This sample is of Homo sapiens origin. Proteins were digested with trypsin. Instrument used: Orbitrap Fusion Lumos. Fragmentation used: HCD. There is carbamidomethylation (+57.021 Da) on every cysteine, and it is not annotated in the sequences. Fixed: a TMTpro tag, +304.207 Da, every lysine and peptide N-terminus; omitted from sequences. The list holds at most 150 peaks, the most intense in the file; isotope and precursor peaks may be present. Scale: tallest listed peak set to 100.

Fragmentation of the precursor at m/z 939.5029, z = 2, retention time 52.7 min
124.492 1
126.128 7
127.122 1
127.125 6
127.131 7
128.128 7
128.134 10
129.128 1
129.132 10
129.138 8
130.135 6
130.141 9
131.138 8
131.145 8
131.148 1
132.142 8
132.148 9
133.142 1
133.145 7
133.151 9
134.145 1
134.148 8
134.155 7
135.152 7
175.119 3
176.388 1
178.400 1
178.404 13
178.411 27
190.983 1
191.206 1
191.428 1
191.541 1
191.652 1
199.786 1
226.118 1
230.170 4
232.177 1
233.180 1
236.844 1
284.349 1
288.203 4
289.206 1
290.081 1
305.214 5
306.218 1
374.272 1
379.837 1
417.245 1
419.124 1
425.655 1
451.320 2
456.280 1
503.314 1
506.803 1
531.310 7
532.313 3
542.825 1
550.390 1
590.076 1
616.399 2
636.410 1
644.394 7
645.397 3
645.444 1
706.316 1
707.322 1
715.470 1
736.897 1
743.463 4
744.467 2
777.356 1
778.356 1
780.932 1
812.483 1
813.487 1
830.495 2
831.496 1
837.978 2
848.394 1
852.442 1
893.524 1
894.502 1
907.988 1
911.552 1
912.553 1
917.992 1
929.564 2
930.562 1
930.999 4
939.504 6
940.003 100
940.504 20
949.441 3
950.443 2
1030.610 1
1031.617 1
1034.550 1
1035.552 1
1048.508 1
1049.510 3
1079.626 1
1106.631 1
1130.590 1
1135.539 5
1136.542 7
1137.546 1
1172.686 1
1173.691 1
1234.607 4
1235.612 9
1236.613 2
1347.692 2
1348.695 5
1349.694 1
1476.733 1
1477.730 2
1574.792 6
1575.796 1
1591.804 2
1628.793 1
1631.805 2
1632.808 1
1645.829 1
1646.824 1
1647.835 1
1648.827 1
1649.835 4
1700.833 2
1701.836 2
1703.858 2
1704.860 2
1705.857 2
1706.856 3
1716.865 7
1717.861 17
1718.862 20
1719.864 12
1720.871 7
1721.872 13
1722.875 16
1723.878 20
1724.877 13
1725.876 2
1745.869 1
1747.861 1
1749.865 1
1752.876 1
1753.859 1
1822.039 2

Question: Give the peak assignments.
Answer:
175.119  y1
288.203  y2
417.245  y3
706.316  y5
777.356  y6
848.394  y7
949.441  y8
1048.508  y9
1135.539  y10
1234.607  y11
1347.692  y12
1476.733  y13
531.310  b2
644.394  b3
743.463  b4
830.495  b5
929.564  b6
1030.610  b7
1172.686  b9
812.483  b5-H2O
911.552  b6-H2O
374.272  a1
503.314  a2
616.399  a3
715.470  a4
939.504  parent++
419.124  CEE internal
305.214  cleaved tag
126.128  reporter
127.122  reporter
127.125  reporter
127.131  reporter
128.128  reporter
128.134  reporter
129.128  reporter
129.132  reporter
129.138  reporter
130.135  reporter
130.141  reporter
131.138  reporter
131.145  reporter
131.148  reporter
132.142  reporter
132.148  reporter
133.142  reporter
133.145  reporter
133.151  reporter
134.145  reporter
134.148  reporter
134.155  reporter
135.152  reporter
289.206  y2 isotope
306.218  cleaved tag isotope
532.313  b2 isotope
645.397  b3 isotope
707.322  y5 isotope
744.467  b4 isotope
778.356  y6 isotope
813.487  b5-H2O isotope
831.496  b5 isotope
912.553  b6-H2O isotope
930.562  b6 isotope
950.443  y8 isotope
1031.617  b7 isotope
1136.542  y10 isotope
1137.546  y10 2nd isotope
1173.691  b9 isotope
1477.730  y13 isotope

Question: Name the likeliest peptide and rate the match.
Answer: PEIVSVTAACEELR
ID confidence: 0.99

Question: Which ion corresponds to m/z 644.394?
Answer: m/z 644.394 represents b3, namely the first 3 residues (PEI), charge 1+.

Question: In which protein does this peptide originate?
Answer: Protein diaphanous homolog 1 (DIAPH1, O60610), residues 955 to 968.

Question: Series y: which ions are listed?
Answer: y1, y2, y3, y5, y6, y7, y8, y9, y10, y11, y12 and y13.